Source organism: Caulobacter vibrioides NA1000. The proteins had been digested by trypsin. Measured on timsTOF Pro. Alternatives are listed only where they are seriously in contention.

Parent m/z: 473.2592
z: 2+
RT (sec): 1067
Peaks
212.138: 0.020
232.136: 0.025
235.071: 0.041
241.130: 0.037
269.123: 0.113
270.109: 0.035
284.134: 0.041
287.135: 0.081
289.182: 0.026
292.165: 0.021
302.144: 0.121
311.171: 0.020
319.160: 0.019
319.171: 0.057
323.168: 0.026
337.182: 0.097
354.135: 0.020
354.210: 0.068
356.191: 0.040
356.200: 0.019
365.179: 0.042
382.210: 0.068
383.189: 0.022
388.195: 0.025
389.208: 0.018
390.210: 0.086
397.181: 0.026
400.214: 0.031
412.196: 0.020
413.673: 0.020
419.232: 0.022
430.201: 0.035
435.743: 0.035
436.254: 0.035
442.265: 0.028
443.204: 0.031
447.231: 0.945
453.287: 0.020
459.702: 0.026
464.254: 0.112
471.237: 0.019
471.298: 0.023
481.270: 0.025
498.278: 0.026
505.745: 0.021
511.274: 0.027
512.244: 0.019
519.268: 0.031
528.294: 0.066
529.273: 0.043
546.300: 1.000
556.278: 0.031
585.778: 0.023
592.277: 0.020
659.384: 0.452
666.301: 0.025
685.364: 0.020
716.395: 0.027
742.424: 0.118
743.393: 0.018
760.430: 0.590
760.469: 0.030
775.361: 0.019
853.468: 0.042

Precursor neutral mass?
944.504 Da, i.e. (m/z − 1.00728) × 2.

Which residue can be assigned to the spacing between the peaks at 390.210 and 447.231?
The difference is 57.021, which corresponds to glycine (G), residue mass 57.021.

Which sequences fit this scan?
GQTLVGASGR
Match confidence: 99%
Competing matches: none close

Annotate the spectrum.
b3-H2O at 269.123 | b3-NH3 at 270.109 | b3 at 287.135 | y3-NH3 at 302.144 | y3 at 319.171 | b4-H2O at 382.210 | b4-NH3 at 383.189 | y4 at 390.210 | y5-NH3 at 430.201 | y9-H2O^2 at 435.743 | internal QTLV at 442.265 | y5 at 447.231 | prec-H2O^2 at 464.254 | y6-H2O at 528.294 | y6-NH3 at 529.273 | y6 at 546.300 | y7 at 659.384 | y8-H2O at 742.424 | y8 at 760.430

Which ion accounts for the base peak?
m/z 546.300 is identified as y6, representing the last 6 residues (VGASGR), charge 1+.

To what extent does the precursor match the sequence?
By calculation the m/z is 473.2592, which means an error of -0.1 ppm.